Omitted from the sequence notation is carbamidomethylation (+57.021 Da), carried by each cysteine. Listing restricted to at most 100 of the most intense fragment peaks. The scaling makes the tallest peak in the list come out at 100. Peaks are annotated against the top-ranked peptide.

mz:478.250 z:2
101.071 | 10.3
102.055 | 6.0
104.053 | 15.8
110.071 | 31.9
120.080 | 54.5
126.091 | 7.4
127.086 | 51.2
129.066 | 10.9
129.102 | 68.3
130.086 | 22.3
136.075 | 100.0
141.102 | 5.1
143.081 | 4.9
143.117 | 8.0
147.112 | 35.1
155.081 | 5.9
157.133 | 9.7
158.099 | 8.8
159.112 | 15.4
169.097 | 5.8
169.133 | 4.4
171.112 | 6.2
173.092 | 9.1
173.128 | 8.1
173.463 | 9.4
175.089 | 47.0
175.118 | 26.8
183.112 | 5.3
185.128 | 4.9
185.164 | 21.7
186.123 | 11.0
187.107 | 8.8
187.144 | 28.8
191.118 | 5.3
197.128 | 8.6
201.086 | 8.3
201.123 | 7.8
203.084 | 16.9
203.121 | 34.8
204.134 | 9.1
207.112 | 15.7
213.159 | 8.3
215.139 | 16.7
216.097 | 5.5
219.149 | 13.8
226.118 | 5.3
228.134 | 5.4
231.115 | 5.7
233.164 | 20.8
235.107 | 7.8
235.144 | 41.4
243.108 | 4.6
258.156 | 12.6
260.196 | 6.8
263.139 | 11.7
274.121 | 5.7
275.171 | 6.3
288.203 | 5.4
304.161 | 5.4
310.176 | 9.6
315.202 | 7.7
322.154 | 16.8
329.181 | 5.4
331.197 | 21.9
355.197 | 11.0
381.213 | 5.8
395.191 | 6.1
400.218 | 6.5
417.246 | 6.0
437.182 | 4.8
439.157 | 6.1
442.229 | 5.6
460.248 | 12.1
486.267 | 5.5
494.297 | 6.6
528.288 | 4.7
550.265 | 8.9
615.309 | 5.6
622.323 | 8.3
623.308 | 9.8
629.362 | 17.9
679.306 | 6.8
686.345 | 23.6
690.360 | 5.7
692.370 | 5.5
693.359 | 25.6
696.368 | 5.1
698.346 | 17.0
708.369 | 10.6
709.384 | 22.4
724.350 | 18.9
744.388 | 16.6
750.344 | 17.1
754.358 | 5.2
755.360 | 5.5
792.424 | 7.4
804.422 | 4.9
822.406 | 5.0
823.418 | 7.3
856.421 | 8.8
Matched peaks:
y1: 147.112
y3: 275.171
y6: 622.323
y7: 693.359
y8: 856.421
b2: 263.139
y1-H2O: 129.102
y1-NH3: 130.086
y2-NH3: 201.123
y7-CH4SO: 629.362
y8-CH4SO: 792.424
a2: 235.144
imm(M): 104.053
imm(Y): 136.075
Best candidate: VYASIM[+15.9949]GAK
Confidence: 98%
Theoretical neutral mass: 954.4845 Da; Stretches of unproven order: S4-M6, G7-A8

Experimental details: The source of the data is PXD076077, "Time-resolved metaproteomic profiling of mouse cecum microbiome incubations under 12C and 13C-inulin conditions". Digestion was done with trypsin. These are HCD spectra acquired on Orbitrap Fusion.